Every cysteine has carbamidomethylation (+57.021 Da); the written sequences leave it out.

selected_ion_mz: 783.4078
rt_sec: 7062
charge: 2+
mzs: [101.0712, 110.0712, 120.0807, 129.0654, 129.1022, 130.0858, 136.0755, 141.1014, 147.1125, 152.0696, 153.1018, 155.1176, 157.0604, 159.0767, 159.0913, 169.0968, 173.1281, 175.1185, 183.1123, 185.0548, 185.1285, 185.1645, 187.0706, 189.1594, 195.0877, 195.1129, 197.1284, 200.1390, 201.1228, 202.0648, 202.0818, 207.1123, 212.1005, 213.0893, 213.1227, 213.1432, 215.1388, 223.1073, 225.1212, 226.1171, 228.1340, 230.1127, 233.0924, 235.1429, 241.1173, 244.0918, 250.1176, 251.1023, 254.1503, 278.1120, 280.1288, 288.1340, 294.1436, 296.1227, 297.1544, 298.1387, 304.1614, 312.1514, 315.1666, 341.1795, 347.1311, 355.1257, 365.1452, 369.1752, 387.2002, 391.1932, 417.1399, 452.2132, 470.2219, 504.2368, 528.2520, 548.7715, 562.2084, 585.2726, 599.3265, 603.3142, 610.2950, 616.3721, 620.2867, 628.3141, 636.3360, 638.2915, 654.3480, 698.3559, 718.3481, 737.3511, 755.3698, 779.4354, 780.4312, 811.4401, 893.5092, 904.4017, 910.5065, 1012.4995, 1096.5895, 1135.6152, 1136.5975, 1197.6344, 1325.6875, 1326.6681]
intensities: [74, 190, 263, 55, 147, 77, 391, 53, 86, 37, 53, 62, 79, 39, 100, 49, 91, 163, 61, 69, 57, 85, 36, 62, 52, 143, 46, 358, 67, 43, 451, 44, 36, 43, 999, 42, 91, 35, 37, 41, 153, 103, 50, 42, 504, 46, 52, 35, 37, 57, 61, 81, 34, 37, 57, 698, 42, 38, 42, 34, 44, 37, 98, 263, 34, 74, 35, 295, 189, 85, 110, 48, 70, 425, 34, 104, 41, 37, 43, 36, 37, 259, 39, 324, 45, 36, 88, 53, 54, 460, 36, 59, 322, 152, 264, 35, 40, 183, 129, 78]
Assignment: [+26.0157]-DVGATWVILGHSER
ID confidence: likely, 75%
Peak identities:
101.07 internal GA-CO
110.07 immonium H
129.07 internal GA
159.09 immonium W
175.12 y1+
195.09 internal GH
212.10 internal GAT-H2O
213.12 a2+
223.11 b2-H2O+
228.13 internal VGA
230.11 internal GAT
241.12 b2+
280.13 b3-H2O+
288.13 internal TW
298.14 b3+
304.16 y2+
341.18 a4+
369.18 b4+
387.20 internal TWV
391.19 y3+
452.21 b5-H2O+
470.22 b5+
528.25 y4+
585.27 y5+
599.33 y10++
638.29 b6-H2O+
654.35 y12-H2O++
698.36 y6+
755.37 b7+
811.44 y7+
910.51 y8+
1096.59 y9+
1197.63 y10+
1325.69 y12+

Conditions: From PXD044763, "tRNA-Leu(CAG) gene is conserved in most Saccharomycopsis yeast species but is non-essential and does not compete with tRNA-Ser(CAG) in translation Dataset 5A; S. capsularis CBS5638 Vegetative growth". The sample was sourced from Saccharomycopsis capsularis. Experimental condition: strain: CBS5638; material: cells; time: 3 days (vegetative growth); medium: YPD agar. Peptides were produced with trypsin as the protease. Recorded with HCD fragmentation (instrument: Q Exactive).